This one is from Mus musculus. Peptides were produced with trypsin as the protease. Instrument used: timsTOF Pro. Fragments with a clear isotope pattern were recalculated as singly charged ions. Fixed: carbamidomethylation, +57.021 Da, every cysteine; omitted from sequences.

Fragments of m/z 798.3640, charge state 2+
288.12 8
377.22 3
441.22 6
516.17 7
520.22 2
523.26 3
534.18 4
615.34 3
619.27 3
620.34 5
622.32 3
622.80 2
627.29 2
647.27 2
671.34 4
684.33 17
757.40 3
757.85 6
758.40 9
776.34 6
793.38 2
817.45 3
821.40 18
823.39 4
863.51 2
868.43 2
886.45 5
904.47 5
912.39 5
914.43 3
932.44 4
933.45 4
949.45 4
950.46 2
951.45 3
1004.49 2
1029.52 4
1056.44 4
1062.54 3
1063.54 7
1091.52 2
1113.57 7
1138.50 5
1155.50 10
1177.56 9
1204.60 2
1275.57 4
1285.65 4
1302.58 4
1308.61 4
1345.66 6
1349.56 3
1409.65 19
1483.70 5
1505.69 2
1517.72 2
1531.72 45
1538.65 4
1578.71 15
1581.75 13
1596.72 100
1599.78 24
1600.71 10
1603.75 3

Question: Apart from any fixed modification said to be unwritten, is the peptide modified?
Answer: Yes, the following: oxidation on M13.

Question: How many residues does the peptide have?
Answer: It contains 14 residues.

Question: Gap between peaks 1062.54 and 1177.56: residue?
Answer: The residue matching the gap of 115.02 is aspartate (D), residue mass 115.03.

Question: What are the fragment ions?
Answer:
| m/z | ion |
|---|---|
| 288.12 | b3+ |
| 377.22 | y3-CH4SO+ |
| 441.22 | y3+ |
| 516.17 | b5-H2O+ |
| 523.26 | y4-NH3+ |
| 534.18 | b5+ |
| 619.27 | a6+ |
| 620.34 | y6-CH4SO+ |
| 647.27 | b6+ |
| 684.33 | y6+ |
| 757.40 | y7-CH4SO+ |
| 821.40 | y7+ |
| 912.39 | b8+ |
| 932.44 | y8-NH3+ |
| 949.45 | y8+ |
| 1056.44 | b10+ |
| 1062.54 | y9+ |
| 1113.57 | y10-CH4SO+ |
| 1138.50 | b11-NH3+ |
| 1155.50 | b11+ |
| 1177.56 | y10+ |
| 1302.58 | b12+ |
| 1308.61 | y11+ |
| 1345.66 | y12-CH4SO+ |
| 1409.65 | y12+ |

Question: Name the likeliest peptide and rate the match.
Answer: GETMDLQHGSVFM(ox)K
Probability correct: 0.99
Other contenders: nothing close

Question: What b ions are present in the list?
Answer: b3, b5, b6, b8, b10, b11 and b12.

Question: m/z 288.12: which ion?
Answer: The identity of the m/z 288.12 peak is b3+: the first 3 residues (GET), charge 1+.

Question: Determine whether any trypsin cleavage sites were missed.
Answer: Count: 0.

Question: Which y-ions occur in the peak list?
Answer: y3, y6, y7, y8, y9, y10, y11 and y12.